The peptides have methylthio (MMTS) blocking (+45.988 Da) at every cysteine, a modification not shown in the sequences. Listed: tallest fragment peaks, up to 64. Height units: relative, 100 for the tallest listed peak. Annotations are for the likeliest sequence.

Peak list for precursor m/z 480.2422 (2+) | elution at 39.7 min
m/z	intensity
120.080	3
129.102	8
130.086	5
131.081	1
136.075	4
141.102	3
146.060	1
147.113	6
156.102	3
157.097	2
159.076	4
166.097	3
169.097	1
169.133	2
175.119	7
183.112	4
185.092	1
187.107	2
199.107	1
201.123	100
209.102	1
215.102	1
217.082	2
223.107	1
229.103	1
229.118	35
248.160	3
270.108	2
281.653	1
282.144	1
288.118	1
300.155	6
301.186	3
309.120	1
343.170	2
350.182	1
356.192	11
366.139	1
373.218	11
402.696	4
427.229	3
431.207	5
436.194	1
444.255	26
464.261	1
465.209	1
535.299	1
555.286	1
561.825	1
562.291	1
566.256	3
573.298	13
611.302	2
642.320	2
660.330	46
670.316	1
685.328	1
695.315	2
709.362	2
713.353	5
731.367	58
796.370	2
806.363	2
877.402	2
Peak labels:
175.119: y(1) +R
373.218: y(3) +PT
444.255: y(4) +A
573.298: y(5) +E
660.330: y(6) +S
731.367: y(7) +A
229.118: b(2) +DL
300.155: b(3) +A
356.192: y(3)-NH3
427.229: y(4)-NH3
555.286: y(5)-H2O
642.320: y(6)-H2O
713.353: y(7)-H2O
282.144: b(3)-H2O
201.123: a(2)
131.081: internal AS-CO
141.102: internal AP-CO
159.076: internal AS
169.097: internal AP
199.107: internal PT
217.082: internal SE
270.108: internal ASE-H2O
288.118: internal ASE
Candidate sequences: {"DLASEAPTR": 0.99}
Molecular formula: C39H66N12O16
Backbone bonds with an ion: 6 of 8
Protein match: Protein kinase domain-containing protein (AXG93_2415s1410, A0A176VW18)
Residues the ladder does not order: D1-L2, P7-T8

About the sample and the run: The specimen is from Marchantia polymorpha. Proteolytic enzyme: trypsin. Mass spectrometer: Orbitrap Exploris 480. Fragmentation method: HCD.